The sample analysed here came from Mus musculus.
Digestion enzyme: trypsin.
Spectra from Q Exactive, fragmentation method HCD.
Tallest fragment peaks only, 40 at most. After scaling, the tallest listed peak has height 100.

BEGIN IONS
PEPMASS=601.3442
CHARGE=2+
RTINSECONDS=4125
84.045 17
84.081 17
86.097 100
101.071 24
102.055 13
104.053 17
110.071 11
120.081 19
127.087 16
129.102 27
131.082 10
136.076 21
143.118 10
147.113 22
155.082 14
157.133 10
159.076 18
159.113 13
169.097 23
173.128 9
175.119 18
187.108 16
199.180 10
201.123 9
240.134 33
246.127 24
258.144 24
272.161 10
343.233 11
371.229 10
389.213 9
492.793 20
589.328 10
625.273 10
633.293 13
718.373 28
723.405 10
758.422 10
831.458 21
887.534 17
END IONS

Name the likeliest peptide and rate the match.
VSALIESLNQK (99%)

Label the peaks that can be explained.
147.113: y1
389.213: y3
589.328: y5
718.373: y6
831.458: y7
187.108: b2
258.144: b3
371.229: b4
129.102: y1-H2O
169.097: b2-H2O
240.134: b3-H2O
159.113: a2
343.233: a4
131.082: int. SA-CO
159.076: int. SA
173.128: int. SL-CO
201.123: int. SL
272.161: int. SAL
84.045: immonium E-H2O
84.081: immonium K-NH3
86.097: immonium L/I
101.071: immonium Q
102.055: immonium E

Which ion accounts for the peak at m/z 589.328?
m/z 589.328, ion y5, the last 5 residues (SLNQK), charge 1+.

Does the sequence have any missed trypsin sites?
The peptide contains none.

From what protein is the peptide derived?
DnaJ homolog subfamily B member 12 (Dnajb12, Q9QYI4), residues 43 to 53.

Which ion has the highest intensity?
m/z 86.097 is immonium L/I: the immonium ion of leucine or isoleucine.